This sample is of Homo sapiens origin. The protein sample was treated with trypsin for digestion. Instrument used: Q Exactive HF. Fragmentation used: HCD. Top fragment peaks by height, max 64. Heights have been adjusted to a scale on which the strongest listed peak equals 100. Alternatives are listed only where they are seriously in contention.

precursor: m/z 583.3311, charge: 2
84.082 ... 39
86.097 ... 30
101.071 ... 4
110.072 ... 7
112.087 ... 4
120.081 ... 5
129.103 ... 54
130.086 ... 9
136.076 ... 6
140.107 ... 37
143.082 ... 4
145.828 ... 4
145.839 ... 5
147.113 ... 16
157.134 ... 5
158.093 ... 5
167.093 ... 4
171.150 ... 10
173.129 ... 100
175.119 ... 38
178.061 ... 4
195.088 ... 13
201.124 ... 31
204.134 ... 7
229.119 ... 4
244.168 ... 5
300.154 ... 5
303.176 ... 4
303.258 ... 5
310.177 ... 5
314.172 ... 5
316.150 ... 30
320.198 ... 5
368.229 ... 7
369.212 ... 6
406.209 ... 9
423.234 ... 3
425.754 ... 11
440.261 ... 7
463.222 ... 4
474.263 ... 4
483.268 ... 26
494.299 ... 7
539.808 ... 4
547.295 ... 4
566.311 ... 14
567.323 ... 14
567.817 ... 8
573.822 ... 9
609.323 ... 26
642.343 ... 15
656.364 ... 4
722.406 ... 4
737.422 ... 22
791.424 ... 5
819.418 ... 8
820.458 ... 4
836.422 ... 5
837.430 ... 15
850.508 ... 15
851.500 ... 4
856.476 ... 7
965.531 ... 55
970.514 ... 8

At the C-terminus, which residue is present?
Lysine, symbol K.

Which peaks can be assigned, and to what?
84.082 Imm-K-17, 86.097 Imm-L/I, 129.103 y1-18, 130.086 y1-17, 136.076 Imm-Y, 147.113 y1, 173.129 a2, 201.124 b2, 229.119 ID internal, 300.154 DK(prop) internal, 310.177 y2, 316.150 b3, 369.212 y5^2, 425.754 y6^2, 463.222 DK(prop)Y internal, 474.263 y7-18^2, 483.268 y7^2, 494.299 y3, 539.808 y8^2, 609.323 y4, 737.422 y5, 850.508 y6, 856.476 b7, 965.531 y7

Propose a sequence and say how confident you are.
- SIDLKDK(prop)YK (highly likely, 90%)

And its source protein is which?
60 kDa heat shock protein, mitochondrial (HSPD1, P10809), residues 83 to 91.

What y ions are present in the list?
y1, y2, y3, y4, y5, y6, y7 and y8.

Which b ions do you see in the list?
b2, b3 and b7.